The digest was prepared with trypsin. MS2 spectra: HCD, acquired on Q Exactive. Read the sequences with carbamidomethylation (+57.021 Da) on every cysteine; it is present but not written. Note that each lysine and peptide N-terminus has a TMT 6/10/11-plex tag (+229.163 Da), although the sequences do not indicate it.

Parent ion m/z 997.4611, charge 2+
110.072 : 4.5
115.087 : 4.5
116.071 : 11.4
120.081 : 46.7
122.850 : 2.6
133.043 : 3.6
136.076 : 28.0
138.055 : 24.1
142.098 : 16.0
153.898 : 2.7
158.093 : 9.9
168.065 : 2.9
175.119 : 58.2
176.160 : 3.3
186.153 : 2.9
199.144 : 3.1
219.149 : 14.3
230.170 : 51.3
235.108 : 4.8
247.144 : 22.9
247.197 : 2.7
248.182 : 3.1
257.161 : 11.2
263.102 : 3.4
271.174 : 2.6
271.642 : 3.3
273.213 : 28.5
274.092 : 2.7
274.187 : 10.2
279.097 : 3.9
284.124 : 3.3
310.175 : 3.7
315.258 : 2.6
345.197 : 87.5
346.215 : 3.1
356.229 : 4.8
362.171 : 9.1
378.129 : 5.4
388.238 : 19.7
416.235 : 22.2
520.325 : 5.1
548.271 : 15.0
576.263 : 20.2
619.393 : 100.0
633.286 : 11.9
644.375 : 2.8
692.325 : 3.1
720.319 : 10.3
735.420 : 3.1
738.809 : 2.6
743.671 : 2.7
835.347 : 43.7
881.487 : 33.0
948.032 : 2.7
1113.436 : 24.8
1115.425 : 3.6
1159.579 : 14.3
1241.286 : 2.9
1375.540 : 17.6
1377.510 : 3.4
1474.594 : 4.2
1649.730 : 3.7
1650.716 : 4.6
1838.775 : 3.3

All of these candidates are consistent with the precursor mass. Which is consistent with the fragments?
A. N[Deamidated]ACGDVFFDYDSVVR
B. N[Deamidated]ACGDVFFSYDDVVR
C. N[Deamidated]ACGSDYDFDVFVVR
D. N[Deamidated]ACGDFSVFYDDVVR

C: N[Deamidated]ACGSDYDFDVFVVR. b and y ions matched in the spectrum: 7 for A, 7 for B, 16 for C and 7 for D.

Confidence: high, 99%
Marked peaks: 120.081 [Imm-F]; 133.043 [Imm-C(cam)]; 136.076 [Imm-Y]; 158.093 [y1-NH3+]; 175.119 [y1+]; 199.144 [internal-VV]; 219.149 [internal-VF-CO]; 230.170 [cleaved tag]; 235.108 [internal-DF-CO]; 247.144 [internal-VF]; 257.161 [y2-NH3+]; 263.102 [internal-DF]; 274.187 [y2+]; 279.097 [internal-DY]; 345.197 [b1+]; 346.215 [internal-VFV]; 356.229 [y3-NH3+]; 362.171 [internal-FDV]; 378.129 [internal-DFD]; 388.238 [a2+]; 416.235 [b2+]; 520.325 [y4+]; 548.271 [a3+]; 576.263 [b3+]; 619.393 [y5+]; 633.286 [b4+]; 692.325 [a5+]; 720.319 [b5+]; 835.347 [b6+]; 881.487 [y7+]; 1113.436 [b8+]; 1159.579 [y9+]; 1375.540 [b10+]; 1474.594 [b11+]; 1649.730 [y14+]